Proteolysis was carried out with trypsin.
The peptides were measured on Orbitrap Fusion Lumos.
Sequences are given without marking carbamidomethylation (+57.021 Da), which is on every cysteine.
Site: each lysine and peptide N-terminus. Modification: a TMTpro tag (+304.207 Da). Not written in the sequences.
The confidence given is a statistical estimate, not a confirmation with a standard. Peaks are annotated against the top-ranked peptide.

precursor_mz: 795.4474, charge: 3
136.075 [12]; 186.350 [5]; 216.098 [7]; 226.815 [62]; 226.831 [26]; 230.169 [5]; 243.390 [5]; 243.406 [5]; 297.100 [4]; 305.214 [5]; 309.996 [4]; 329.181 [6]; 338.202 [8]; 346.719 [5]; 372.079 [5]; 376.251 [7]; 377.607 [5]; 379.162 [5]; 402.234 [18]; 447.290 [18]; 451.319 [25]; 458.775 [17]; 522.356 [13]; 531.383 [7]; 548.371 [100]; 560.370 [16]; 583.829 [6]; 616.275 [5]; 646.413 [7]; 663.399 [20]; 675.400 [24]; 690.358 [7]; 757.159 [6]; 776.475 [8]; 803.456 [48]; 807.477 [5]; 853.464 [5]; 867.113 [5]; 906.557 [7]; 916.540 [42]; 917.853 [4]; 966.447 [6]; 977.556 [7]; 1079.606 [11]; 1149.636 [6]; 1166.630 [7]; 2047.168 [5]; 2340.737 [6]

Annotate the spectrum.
[(451.319, "y1+ +K"), (548.371, "y2+ +P"), (663.399, "y3+ +D"), (776.475, "y4+ +L"), (977.556, "y6+ +SN"), (376.251, "b1+ +A"), (447.290, "b2+ +A"), (560.370, "b3+ +L"), (675.400, "b4+ +D"), (803.456, "b5+ +Q"), (916.540, "b6+ +L"), (1079.606, "b7+ +Y"), (1166.630, "b8+ +S"), (216.098, "internal-SQ"), (329.181, "internal-SQL"), (379.162, "internal-YSQ"), (136.075, "imm(Y)"), (305.214, "intact tag")]

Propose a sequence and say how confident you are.
AALDQLYSQLSNLDPK
Posterior probability: 99%

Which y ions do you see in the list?
y1, y2, y3, y4 and y6.

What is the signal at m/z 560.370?
The ion at m/z 560.370 is b3+, corresponding to the first 3 residues (AAL), charge 1+.

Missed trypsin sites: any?
Zero.

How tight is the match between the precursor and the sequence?
From the calculated m/z, 795.4488, an error of -1.7 ppm follows.